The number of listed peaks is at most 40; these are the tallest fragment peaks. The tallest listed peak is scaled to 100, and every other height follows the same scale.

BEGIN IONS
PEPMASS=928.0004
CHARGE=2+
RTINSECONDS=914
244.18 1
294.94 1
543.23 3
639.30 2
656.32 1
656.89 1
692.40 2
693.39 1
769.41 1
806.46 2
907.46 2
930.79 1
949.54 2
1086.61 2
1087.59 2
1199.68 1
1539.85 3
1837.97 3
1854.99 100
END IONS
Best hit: (+57.02)-GEALDLLHGSLFLSTPK
Certainty: 30%
Close rivals: GE(+57.02)ALDLLHGSLFLSTPK [5%]; something unlisted [65%]
Precursor neutral mass: 1853.986 Da
Annotation under the best match: b5 at 543.23; b6 at 656.32; y12^2 at 656.89; y6 at 692.40; b7 at 769.41; y15^2 at 806.46; y9 at 949.54; y10 at 1086.61; y11 at 1199.68; precursor at 1854.99

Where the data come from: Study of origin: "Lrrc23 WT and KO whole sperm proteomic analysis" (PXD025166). Sample from Mus musculus. Sperm lysed in 6 M urea, methanol-chloroform precipitation, Rapigest, DTT reduction, iodoacetamide alkylation, in-solution trypsin digestion, C18 tip cleanup; nanoLC C18 18-min gradient on timsTOF Pro, positive mode. The enzyme used for digestion was trypsin. Recorded on timsTOF Pro.